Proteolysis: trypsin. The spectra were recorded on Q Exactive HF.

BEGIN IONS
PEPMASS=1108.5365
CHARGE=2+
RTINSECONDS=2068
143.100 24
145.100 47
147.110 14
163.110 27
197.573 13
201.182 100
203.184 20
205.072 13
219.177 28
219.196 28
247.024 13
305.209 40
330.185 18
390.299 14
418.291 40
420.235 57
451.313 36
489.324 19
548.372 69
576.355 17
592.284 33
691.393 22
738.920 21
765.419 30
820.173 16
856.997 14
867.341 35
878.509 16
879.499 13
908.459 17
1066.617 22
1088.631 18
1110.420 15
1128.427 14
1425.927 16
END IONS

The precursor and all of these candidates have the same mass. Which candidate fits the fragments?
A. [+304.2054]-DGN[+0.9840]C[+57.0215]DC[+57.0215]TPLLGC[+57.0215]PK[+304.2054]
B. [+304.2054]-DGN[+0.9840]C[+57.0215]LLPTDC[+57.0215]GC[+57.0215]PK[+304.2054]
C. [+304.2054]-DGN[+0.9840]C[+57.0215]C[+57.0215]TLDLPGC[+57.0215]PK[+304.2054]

Answer: A

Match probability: 0.95
Marked peaks: 305.209 -> intact tag; 420.235 -> b1; 451.313 -> y1; 548.372 -> y2; 592.284 -> b3; 765.419 -> y4; 867.341 -> b5; 878.509 -> y5; 1088.631 -> y7; 1110.420 -> b7-H2O; 1128.427 -> b7